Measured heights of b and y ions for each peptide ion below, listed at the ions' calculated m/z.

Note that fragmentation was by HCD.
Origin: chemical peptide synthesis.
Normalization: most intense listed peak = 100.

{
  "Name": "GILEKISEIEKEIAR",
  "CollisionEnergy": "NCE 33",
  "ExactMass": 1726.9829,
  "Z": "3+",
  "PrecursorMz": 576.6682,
  "MZ": [171.113, 175.119, 284.197, 308.692, 359.240, 371.229, 413.239, 429.756, 488.283, 537.793, 594.335, 616.378, 658.383, 722.904, 745.420, 779.446, 858.504, 870.493, 987.547, 1074.579, 1187.663],
  "y": [57, 59, 24, 24, 28, 27, 18, 17, 75, 29, 58, 56, 99, 76, 61, 100, 17, 24, 22, 66, 21],
  "annotation": ["b2", "y1", "b3", "y5++", "y3", "b7++", "b4", "y7++", "y4", "y9++", "y10++", "y5", "y11++", "y12++", "y6", "y13++", "y7", "b8", "y8", "y9", "y10"]
}

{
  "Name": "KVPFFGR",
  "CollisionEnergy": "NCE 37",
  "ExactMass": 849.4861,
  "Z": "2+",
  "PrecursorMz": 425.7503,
  "MZ": [175.119, 228.171, 232.140, 312.169, 379.209, 526.277, 623.330, 722.398],
  "y": [14, 5, 5, 10, 26, 36, 100, 6],
  "annotation": ["y1", "b2", "y2", "y5++", "y3", "y4", "y5", "y6"]
}

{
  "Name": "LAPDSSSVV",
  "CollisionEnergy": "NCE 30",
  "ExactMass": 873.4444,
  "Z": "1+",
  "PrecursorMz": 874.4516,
  "MZ": [185.128, 217.155, 282.181, 397.208, 484.240, 571.272, 658.304, 690.330, 757.373, 761.368],
  "y": [6, 3, 5, 3, 6, 4, 9, 100, 10, 6],
  "annotation": ["b2", "y2", "b3", "b4", "b5", "b6", "b7", "y7", "b8", "y8"]
}

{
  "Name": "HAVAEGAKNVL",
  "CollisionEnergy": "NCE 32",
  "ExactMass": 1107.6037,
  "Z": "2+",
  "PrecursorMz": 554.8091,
  "MZ": [132.102, 209.103, 231.170, 308.172, 345.213, 379.209, 382.706, 439.728, 473.308, 489.262, 508.251, 544.345, 565.273, 601.367, 636.310, 730.409, 764.405, 801.446, 878.448, 900.515, 971.552, 977.516],
  "y": [4, 100, 7, 29, 2, 14, 10, 57, 10, 46, 17, 2, 13, 7, 60, 5, 34, 14, 5, 22, 11, 1],
  "annotation": ["y1", "b2", "y2", "b3", "y3", "b4", "b8++", "b9++", "y4", "b10++", "b5", "y5", "b6", "y6", "b7", "y7", "b8", "y8", "b9", "y9", "y10", "b10"]
}

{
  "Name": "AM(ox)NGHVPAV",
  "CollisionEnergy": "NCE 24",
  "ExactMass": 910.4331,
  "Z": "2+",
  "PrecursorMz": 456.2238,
  "MZ": [118.086, 189.123, 219.080, 286.176, 313.639, 333.123, 362.166, 385.245, 397.684, 420.705, 522.303, 527.203, 579.325, 626.271, 693.368, 723.324, 794.361, 840.403],
  "y": [34, 7, 23, 86, 11, 4, 30, 9, 92, 17, 2, 18, 6, 100, 47, 8, 79, 2],
  "annotation": ["y1", "y2", "b2", "y3", "b6++", "b3", "b7++", "y4", "b8++", "y8++", "y5", "b5", "y6", "b6", "y7", "b7", "b8", "y8"]
}

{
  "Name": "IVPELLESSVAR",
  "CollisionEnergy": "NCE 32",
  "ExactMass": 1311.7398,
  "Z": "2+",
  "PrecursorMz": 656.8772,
  "MZ": [175.119, 213.160, 246.156, 345.224, 432.257, 502.275, 519.289, 550.801, 600.335, 648.331, 761.415, 874.499, 1003.542, 1100.595],
  "y": [6, 13, 3, 2, 7, 2, 33, 100, 3, 58, 63, 82, 33, 80],
  "annotation": ["y1", "b2", "y2", "y3", "y4", "y9++", "y5", "y10++", "y11++", "y6", "y7", "y8", "y9", "y10"]
}

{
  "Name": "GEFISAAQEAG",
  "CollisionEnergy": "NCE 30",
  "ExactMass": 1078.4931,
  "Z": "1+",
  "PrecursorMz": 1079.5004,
  "MZ": [147.076, 187.071, 276.119, 334.140, 404.178, 447.224, 475.215, 534.256, 605.293, 633.284, 676.330, 804.389, 933.431],
  "y": [14, 23, 10, 100, 12, 18, 6, 15, 28, 4, 28, 11, 14],
  "annotation": ["y2", "b2", "y3", "b3", "y4", "b4", "y5", "b5", "b6", "y7", "b7", "b8", "b9"]
}